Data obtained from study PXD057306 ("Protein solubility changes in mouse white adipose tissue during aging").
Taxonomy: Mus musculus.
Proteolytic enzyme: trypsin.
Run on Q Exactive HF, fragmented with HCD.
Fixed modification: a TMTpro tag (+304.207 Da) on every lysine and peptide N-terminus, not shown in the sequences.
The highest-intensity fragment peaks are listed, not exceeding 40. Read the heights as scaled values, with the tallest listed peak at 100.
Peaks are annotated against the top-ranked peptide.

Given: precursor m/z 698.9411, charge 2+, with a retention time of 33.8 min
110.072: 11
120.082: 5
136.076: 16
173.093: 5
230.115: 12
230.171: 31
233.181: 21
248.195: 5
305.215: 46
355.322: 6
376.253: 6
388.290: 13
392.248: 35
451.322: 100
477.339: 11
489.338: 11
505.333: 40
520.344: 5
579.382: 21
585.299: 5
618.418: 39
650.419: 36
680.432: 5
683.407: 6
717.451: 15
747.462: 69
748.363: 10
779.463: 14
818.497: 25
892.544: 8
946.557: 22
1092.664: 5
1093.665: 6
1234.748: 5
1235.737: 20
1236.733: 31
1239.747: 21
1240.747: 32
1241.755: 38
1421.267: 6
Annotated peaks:
ion	m/z
y1 +K	451.32
y2 +Q	579.38
y3 +A	650.42
y4 +E	779.46
y5 +I	892.54
b1 +S	392.25
b2 +L	505.33
b3 +I	618.42
b4 +E	747.46
b5 +A	818.50
b6 +Q	946.56
a2	477.34
intact tag	305.22
Suggested sequence: SLIEAQK (more likely than not, 75%); SLLEAQK (less likely, 10%); SILEAQK (less likely, 10%)
Measured neutral mass: 1395.868 Da